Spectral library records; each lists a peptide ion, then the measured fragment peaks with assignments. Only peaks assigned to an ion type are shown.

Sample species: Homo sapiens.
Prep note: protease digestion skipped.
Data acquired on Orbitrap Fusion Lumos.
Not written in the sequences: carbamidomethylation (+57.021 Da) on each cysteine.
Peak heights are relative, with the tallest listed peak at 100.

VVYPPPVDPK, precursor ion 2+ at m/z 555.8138
129.102	10	y1-H2O+
136.076	19	Imm-Y
147.112	3	y1+
171.149	22	a2+
199.144	26	b2+
233.127	7	int YP-CO
244.165	25	y2+
261.123	8	int YP
362.207	4	b3+
409.207	9	int PPVD
506.259	46	int PPPVD
652.365	44	y6+
749.418	100	y7+
912.480	54	y8+
Probability: 0.99

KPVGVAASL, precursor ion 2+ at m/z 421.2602
132.102	59	y1+
159.076	7	int AS
201.123	10	y2-H2O+
219.134	60	y2+
226.155	9	b2+
228.134	6	int GVA
254.149	8	int PVG
272.160	5	y3-H2O+
325.223	18	b3+
353.217	13	int PVGV
412.256	9	prec-H2O++
424.254	12	int PVGVA
453.318	7	a5+
481.313	29	b5+
495.289	8	int PVGVAA
552.349	49	b6+
595.391	12	a7+
623.387	100	b7+
692.410	27	b8-H2O+
710.420	78	b8+
Probability: 0.99

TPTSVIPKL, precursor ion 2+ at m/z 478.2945
132.102	59	y1+
171.112	18	a2+
199.107	19	b2+
357.249	81	y3+
468.243	14	b5-H2O+
486.255	17	b5+
581.329	14	b6-H2O+
599.340	21	b6+
656.432	12	y6+
757.483	37	y7+
854.531	100	y8+
Probability: 0.99

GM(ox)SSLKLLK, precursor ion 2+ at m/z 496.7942
129.102	51	y1-H2O+
130.086	7	y1-NH3+
141.066	6	b2-CH4SO+
147.113	17	y1+
205.064	13	b2+
260.196	6	y2+
373.278	6	y3+
385.760	7	y7-H2O++
394.763	7	y7++
492.210	4	b5+
501.374	7	y4+
669.387	5	b7-CH4SO+
701.491	19	y6+
733.386	6	b7+
770.510	5	y7-H2O+
782.474	5	b8-CH4SO+
788.523	66	y7+
846.471	9	b8+
935.557	13	y8+
992.573	100	prec+
Probability: 0.99